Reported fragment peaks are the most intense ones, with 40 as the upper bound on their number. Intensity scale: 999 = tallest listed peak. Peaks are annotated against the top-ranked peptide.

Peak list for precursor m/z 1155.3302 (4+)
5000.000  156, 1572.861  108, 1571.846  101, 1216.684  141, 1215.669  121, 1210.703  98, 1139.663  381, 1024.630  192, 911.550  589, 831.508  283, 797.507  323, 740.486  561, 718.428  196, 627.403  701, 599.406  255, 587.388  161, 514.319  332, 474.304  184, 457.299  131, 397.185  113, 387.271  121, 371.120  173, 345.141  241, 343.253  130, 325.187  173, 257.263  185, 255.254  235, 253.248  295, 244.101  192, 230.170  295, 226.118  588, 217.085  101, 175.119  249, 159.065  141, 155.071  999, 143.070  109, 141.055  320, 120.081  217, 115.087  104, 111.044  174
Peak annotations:
y1 +R 175.119
y3 +VI 387.271
y4 +S 474.304
y5 +L 587.388
y6 +M 718.428
y7 +I 831.508
b1 +[+229.1629]-I 343.253
b2 +N 457.299
b3 +G 514.319
b4 +L 627.403
b5 +L 740.486
b6 +G 797.507
b7 +N 911.550
b8 +I 1024.630
b9 +D 1139.663
b10 +A 1210.703
y11-CH4SO 1215.669
y14-CH4SO 1571.846
a4 599.406
internal-PQ 226.118
internal-PQV 325.187
internal-TDQ 345.141
immonium F 120.081
cleaved tag 230.170
y14-CH4SO isotope 1572.861
Hits:
#1 [+229.1629]-INGLLGNIDANTGDPQVGWDTDQFLVDIQEATM[+15.9949]IMLSVIR	very likely, 90%
Elemental formula: C199[13C]4H326N51[15N]O66S2
Theoretical neutral mass: 4617.3298 Da
Error: -8.2 ppm
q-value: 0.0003
Protein match: Xylose isomerase (KIW84_040385, A0A9D4XA28)
Position in protein: 331-370
Order taken from the database: N11-M33, V38-I39

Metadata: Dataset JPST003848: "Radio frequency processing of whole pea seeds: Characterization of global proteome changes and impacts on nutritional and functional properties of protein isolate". The sample comes from Lathyrus oleraceus subsp. oleraceus. Enzyme used for proteolysis: trypsin. Instrument = Q Exactive.